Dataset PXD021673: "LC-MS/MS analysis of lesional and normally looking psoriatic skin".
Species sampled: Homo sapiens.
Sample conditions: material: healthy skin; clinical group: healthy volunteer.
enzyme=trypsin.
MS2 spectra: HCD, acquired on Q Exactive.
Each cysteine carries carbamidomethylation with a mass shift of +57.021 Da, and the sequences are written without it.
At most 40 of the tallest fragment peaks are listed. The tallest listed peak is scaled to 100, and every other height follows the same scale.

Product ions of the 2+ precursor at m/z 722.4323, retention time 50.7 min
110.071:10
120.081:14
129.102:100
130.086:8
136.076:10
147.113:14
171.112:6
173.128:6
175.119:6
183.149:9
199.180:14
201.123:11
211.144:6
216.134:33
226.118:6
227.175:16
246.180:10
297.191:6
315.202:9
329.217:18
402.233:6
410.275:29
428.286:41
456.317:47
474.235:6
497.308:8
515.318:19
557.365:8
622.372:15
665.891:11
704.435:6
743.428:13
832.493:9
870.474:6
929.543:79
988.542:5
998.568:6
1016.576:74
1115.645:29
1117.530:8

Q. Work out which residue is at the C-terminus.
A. K (lysine).

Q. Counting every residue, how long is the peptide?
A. Length: 14 residues.

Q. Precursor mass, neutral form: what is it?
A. From (m/z − 1.00728) × 2 we get 1442.850 Da.

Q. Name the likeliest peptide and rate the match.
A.
  ISKVSPGAFTPLVK [confident, 99%]

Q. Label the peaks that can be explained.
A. 120.081 -> F immonium, 129.102 -> y1-18, 130.086 -> y1-17, 147.113 -> y1, 173.128 -> a2, 183.149 -> PL-28 internal, 201.123 -> b2, 211.144 -> PL internal, 216.134 -> SK internal, 226.118 -> PGA internal, 246.180 -> y2, 297.191 -> SKV-18 internal, 315.202 -> SKV internal, 329.217 -> b3, 402.233 -> SKVS internal, 410.275 -> b4-18, 428.286 -> b4, 456.317 -> y4, 474.235 -> PGAFT internal, 497.308 -> b5-18, 515.318 -> b5, 557.365 -> y5, 622.372 -> y12(2+), 665.891 -> y13(2+), 704.435 -> y6, 832.493 -> y8, 870.474 -> b9-17, 929.543 -> y9, 988.542 -> b10, 998.568 -> y10-18, 1016.576 -> y10, 1115.645 -> y11

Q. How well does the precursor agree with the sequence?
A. The mass error is +0.2 ppm, as the calculated m/z is 722.4321.

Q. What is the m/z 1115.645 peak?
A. The signal at m/z 1115.645 is annotated y11: the last 11 residues (VSPGAFTPLVK), charge 1+.